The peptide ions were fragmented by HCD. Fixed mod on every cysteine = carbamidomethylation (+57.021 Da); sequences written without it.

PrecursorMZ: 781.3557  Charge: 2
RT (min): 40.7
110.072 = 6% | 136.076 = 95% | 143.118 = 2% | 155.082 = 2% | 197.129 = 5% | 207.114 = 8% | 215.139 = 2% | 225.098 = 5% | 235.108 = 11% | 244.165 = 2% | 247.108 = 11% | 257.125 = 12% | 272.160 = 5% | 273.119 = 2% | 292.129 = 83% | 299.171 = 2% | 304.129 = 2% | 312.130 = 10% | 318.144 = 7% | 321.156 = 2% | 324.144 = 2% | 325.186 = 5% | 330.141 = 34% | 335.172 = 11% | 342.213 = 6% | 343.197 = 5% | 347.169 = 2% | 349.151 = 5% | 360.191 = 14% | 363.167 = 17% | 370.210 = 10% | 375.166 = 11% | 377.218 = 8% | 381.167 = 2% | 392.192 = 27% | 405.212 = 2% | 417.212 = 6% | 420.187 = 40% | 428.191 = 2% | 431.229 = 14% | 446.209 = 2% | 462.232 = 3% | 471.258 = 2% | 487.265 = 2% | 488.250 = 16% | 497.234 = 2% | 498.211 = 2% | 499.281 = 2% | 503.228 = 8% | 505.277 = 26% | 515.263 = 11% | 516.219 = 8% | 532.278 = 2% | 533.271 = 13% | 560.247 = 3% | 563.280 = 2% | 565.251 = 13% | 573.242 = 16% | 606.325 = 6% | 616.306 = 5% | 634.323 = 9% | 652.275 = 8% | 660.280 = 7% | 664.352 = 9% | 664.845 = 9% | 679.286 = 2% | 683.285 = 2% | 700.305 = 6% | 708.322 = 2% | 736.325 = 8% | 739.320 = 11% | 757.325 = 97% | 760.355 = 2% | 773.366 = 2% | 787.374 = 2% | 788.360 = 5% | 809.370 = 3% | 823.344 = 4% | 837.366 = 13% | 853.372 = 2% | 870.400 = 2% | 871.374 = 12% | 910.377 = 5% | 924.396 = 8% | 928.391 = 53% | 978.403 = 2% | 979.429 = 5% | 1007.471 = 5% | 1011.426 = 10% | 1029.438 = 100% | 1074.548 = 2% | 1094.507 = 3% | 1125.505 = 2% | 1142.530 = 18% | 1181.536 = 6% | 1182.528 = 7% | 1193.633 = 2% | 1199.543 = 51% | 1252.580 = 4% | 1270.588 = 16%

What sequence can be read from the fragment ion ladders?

The precursor, m/z 781.3557 with charge state 2+, has neutral mass 1560.697 Da.

In the y series, reading runs from the C-terminus and begins at water plus a proton (19.018):
y? 330.141: +311.123 = a gap of unknown composition
y? 516.219: +186.078 = W
y? 573.242: +57.023 = G
y? 660.280: +87.038 = S
y? 757.325: +97.045 = P
y? 871.374: +114.049 = N
y? 928.391: +57.017 = G
y? 1029.438: +101.047 = T
y? 1142.530: +113.092 = L/I
y? 1199.543: +57.013 = G
y? 1270.588: +71.045 = A
Step from the final y ion to the whole peptide (MH+): 291.12 = perhaps Q + Y (order unknown)

From a start of one proton (1.007), the b ions read from the N-terminal end:
b? 292.129: +291.122 = perhaps Q + Y (order unknown)
b? 363.167: +71.038 = A
b? 420.187: +57.020 = G
b? 533.271: +113.084 = L/I
b? 634.323: +101.052 = T

That gives [291.122 Da]AGLTGNPSGW[311.123 Da]; these steps do not settle the rest. Read L as L or I.

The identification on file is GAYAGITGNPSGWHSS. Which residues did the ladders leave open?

Gap 291.122 -> GAY (291.122)
Gap 311.123 -> HSS (311.123)
Peptide mass: 1560.696 Da (calculated).

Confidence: 99%
Interpreted peaks: 1029.44 y10, 757.33 y7, 136.08 immonium Y, 292.13 b3, 928.39 y9, 1199.54 y12, 420.19 b5, 330.14 y3, 392.19 a5, 505.28 a6, 1142.53 y11, 363.17 b4, 573.24 y5, 1270.59 y13, 533.27 b6, 565.25 internal PSGWH, 871.37 y8, 515.26 b6-H2O, 235.11 internal AY, 335.17 a4, 739.32 y7-H2O, 312.13 y3-H2O, 1011.43 y10-H2O, 634.32 b7, 516.22 y4, 207.11 internal AY-CO, 660.28 y6, 110.07 immonium H, 1181.54 y12-H2O, 606.33 a7, 272.16 internal GIT, 197.13 internal IT-H2O, 343.20 internal AGIT, 616.31 b7-H2O, 910.38 y9-H2O, 788.36 b9-NH3, 225.10 internal HS, 1252.58 y13-H2O, 381.17 internal GWH, 708.32 y14-H2O²⁺, 215.14 internal IT, 324.14 internal WH, 428.19 internal PSGW, 405.21 internal YAGI, 787.37 b9-H2O, 273.12 internal TGN, 498.21 y4-H2O, 1125.51 y11-NH3